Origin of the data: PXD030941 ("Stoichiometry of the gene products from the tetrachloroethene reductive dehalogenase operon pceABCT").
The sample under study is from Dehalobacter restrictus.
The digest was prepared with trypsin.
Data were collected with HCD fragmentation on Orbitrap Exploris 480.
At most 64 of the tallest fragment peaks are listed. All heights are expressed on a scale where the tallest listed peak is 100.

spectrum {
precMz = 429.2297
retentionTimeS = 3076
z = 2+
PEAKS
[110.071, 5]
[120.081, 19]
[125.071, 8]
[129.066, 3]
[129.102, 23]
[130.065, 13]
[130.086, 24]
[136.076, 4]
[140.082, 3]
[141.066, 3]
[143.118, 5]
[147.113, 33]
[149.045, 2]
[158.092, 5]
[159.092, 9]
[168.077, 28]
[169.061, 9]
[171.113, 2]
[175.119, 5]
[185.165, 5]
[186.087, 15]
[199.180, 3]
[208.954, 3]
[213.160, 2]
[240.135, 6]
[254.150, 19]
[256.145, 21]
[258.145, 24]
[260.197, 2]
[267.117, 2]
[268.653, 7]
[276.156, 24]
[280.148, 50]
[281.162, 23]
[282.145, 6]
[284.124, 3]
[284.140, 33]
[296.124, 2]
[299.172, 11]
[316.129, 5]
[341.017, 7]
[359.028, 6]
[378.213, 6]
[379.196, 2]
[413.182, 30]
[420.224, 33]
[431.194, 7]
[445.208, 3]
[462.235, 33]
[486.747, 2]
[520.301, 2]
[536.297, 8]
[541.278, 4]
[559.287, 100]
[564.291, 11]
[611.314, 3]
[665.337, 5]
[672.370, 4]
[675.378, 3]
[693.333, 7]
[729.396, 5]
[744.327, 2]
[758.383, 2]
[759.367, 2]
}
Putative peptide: QGIPWEK 99%
Formula: C40H60N10O11
Calculated mass: 856.4443 Da
Matched intensity: 78%
Bond coverage: 6 of 6
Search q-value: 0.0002
From protein: Orotate phosphoribosyltransferase (pyrE, A0A857DNG1)
Species: Dehalobacter restrictus
Assigned peaks:
129.102 → y1-H2O
130.086 → y1-NH3
143.118 → internal GI-CO
147.113 → y1
158.092 → a2
159.092 → W immonium
168.077 → b2-H2O
169.061 → b2-NH3
171.113 → internal GI
186.087 → b2
256.145 → internal PW-CO
258.145 → y2-H2O
276.156 → y2
280.148 → y4^2
281.162 → b3-H2O
282.145 → b3-NH3
284.140 → internal PW
299.172 → b3
316.129 → internal WE
378.213 → b4-H2O
379.196 → b4-NH3
413.182 → internal PWE
420.224 → p-H2O^2
445.208 → y3-NH3
462.235 → y3
541.278 → y4-H2O
559.287 → y4
564.291 → b5-H2O
672.370 → y5
693.333 → b6-H2O
729.396 → y6